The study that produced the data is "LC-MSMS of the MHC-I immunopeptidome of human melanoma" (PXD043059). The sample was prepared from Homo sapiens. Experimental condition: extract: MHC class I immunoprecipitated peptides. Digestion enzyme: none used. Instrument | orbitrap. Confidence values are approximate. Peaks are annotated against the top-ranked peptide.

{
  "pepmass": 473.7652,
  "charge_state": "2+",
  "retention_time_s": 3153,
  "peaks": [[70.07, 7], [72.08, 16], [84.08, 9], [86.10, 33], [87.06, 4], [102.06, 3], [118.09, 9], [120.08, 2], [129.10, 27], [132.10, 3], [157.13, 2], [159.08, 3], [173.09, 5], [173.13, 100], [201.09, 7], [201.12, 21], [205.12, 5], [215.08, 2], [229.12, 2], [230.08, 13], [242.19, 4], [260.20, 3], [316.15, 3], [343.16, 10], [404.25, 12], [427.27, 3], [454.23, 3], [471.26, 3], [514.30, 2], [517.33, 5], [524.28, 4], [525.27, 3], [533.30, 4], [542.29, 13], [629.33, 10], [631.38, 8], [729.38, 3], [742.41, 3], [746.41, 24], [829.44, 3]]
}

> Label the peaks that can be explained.
a2+ at 173.13 | imm L/I at 86.10 | y7+ at 746.41 | b2+ at 201.12 | imm V at 72.08 | int(DN) at 230.08 | y4+ at 404.25 | int(LDN) at 343.16 | y1+ at 118.09 | imm K-NH3 at 84.08 | y6+ at 631.38 | y2+ at 205.12 | y5+ at 517.33 | int(LK) at 242.19 | imm N at 87.06 | int(NLKA) at 427.27 | b3+ at 316.15 | int(AS) at 159.08 | int(DNLK) at 471.26 | y7-NH3+ at 729.38 | b7+ at 742.41 | b8+ at 829.44 | int(LD) at 229.12

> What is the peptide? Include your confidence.
  SLDNLKASV, high, 99%

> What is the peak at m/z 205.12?
The m/z 205.12 peak is y2+, meaning the last 2 residues (SV), charge 1+.